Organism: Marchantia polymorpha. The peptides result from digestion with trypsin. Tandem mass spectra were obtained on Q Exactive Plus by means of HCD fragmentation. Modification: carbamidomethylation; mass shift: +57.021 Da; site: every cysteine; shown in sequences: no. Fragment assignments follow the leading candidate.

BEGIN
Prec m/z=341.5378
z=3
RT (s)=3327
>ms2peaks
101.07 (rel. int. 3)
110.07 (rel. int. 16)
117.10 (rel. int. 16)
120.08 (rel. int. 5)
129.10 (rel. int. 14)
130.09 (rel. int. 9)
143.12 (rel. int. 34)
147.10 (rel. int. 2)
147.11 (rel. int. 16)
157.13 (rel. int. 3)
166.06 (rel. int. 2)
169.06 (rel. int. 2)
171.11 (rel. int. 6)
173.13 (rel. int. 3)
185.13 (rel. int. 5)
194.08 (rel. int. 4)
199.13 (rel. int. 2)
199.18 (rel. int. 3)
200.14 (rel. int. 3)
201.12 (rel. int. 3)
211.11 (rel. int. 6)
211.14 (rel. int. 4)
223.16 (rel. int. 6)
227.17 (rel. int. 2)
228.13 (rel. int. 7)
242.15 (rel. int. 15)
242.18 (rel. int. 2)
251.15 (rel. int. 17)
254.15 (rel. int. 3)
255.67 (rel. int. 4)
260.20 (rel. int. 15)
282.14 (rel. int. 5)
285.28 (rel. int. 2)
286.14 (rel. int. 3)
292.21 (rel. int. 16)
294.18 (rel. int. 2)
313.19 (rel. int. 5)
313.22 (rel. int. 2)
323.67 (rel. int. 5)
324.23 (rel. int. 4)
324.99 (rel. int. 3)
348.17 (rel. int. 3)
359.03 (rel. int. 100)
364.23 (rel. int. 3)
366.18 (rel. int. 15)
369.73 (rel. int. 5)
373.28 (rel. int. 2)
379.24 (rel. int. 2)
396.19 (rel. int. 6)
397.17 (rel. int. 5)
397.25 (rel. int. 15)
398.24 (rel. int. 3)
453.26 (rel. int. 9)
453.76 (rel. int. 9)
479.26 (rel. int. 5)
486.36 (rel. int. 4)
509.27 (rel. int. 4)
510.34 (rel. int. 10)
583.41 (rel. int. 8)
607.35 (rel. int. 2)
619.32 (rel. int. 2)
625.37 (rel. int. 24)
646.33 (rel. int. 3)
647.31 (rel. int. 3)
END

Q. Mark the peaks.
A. y1 +K (147.11) | y2 +L (260.20) | y3 +H (397.25) | y3 2+ (199.13) | y4 +I (510.34) | y4 2+ (255.67) | y5 +D (625.37) | y5 2+ (313.19) | y6 2+ +L (369.73) | b2 +VQ (228.13) | b4 +GL (398.24) | y1-H2O (129.10) | y1-NH3 (130.09) | y2-H2O (242.18) | y3-H2O (379.24) | y5-H2O (607.35) | y8-H2O 2+ (453.26) | y8-NH3 2+ (453.76) | b2-NH3 (211.11) | a2 (200.14) | GLD internal (286.14) | IHL internal (364.23) | DIH internal (366.18) | LDIH internal (479.26) | imm(Q) (101.07) | imm(H) (110.07)

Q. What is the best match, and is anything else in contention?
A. VQGLDIHLK, probability 99%

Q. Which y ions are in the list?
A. y1, y2, y3, y4, y5 and y6.

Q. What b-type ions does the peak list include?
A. b2 and b4.